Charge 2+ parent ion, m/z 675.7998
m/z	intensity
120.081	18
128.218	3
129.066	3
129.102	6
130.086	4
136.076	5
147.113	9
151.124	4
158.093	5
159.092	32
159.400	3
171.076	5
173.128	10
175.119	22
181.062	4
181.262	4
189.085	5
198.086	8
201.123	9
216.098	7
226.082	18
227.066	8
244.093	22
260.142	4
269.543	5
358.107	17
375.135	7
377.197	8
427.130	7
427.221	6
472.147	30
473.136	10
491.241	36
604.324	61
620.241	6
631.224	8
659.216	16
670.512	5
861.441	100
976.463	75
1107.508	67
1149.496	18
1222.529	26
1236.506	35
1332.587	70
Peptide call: QDMDWALNAMR (99%)
Theoretical neutral mass: 1349.5856 Da
Mass error: -0.4 ppm
Intensity explained: 68%
Bonds covered: 8 of 10
Source protein: Heterogeneous nuclear ribonucleoprotein H2 (LOC113493364, A0A7E5VFN9)
Precursor neutral mass: 1349.585 Da
Residues whose order the peaks leave open: W5-A6, A9-M10
Peak labels: y1 (175.119); y3 (377.197); y4 (491.241); y5 (604.324); y7 (861.441); y8 (976.463); y9 (1107.508); y10 (1222.529); b2 (244.093); b3 (375.135); y1-NH3 (158.093); b2-H2O (226.082); b2-NH3 (227.066); b3-NH3 (358.107); b4-H2O (472.147); b4-NH3 (473.136); b5-NH3 (659.216); a2 (216.098); Imm-W (159.092)

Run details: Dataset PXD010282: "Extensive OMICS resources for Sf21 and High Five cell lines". The study's record names Spodoptera frugiperda and Trichoplusia ni. Experimental condition: strain: High Five; material: cells; extract: tryptic peptides, high pH reversed-phase prefractionated; method: MaxQuant Andromeda peak list, HCD FTMS. Protease for the digest: trypsin. Multiply charged fragments may be listed at their singly charged m/z, since the data were charge-deconvoluted.